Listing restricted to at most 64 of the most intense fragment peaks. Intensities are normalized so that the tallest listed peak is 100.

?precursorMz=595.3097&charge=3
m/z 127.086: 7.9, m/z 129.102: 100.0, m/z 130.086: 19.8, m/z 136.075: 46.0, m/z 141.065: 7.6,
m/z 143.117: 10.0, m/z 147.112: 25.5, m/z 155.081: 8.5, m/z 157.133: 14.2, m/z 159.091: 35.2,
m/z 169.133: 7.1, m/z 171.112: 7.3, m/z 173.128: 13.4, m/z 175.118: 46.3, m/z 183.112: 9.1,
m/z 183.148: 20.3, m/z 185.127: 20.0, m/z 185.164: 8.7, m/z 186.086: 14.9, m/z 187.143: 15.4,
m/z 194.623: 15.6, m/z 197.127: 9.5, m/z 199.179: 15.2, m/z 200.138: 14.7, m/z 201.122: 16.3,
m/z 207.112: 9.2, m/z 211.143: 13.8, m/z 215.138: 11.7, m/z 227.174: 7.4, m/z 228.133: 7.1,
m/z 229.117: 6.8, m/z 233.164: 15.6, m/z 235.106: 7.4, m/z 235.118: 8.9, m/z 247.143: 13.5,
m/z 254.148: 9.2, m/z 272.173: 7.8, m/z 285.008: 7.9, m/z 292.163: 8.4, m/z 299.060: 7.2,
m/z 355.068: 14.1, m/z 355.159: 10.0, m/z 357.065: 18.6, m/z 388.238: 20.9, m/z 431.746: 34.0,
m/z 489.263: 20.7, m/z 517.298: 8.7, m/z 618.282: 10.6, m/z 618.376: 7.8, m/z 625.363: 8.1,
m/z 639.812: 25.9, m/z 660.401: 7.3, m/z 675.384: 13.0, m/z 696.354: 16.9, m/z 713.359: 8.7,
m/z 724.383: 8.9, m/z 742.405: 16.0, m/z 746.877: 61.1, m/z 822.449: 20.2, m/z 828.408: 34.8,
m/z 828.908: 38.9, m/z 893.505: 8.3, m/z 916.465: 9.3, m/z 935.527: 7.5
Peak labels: {"y1": 175.118, "y3": 388.238, "y3²⁺": 194.623, "y7²⁺": 431.746, "y8²⁺": 489.263, "y10²⁺": 639.812, "y11²⁺": 696.354, "y12²⁺": 746.877, "y13²⁺": 828.408, "b2": 292.163, "imm(Y)": 136.075, "imm(W)": 159.091, "y13²⁺ iso1": 828.908}
Shortlist:
1) KYTLWDDFLVDGRR	very high, 99%
Formula: C82H122N22O23; Calculated monoisotopic mass: 1782.9053 Da; Explained intensity: 37%; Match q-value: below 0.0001; From protein: E1 ubiquitin-activating enzyme (uba7, A0A671XK77); Organism: Sparus aurata; Precursor neutral mass: 1782.907 Da

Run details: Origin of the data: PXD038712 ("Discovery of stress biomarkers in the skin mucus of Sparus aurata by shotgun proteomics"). The sample originates from Sparus aurata. Experimental condition: material: skin mucus; treatment: hypoxia. Proteins were subjected to digestion with trypsin. MS instrument: Q Exactive.